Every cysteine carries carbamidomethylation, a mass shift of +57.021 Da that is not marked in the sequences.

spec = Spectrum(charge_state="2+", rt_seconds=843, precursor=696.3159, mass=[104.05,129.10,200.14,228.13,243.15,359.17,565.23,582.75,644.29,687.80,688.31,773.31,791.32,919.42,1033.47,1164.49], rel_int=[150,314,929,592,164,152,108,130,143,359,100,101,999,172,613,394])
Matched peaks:
y4 565.23
y6 791.32
y7 919.42
y8 1033.47
y9 1164.49
y9++ 582.75
b2 228.13
b3 359.17
y1-H2O 129.10
y6-H2O 773.31
a2 200.14
p-NH3++ 687.80
internal NK 243.15
M immonium 104.05
Shortlist: {"NLMNKPEECEK": "confident, 99%"}
Intensity explained: 96% | Bond coverage: 5 of 10 | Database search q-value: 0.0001 | Protein: peptidyl-tRNA hydrolase (NEZAVI_LOCUS9598, A0A9P0HE26) | Protein's organism: Nezara viridula | Neutral mass: 1390.617 Da | Residues whose order the peaks leave open: N1-L2, P6-E7, E8-K11

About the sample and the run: Biological source: Nezara viridula. Recorded for this sample: material: salivary glands; sex and stage: mature female; extract: soluble protein extract, trypsin digest. Protein cleavage by trypsin. Recorded on Q Exactive Plus.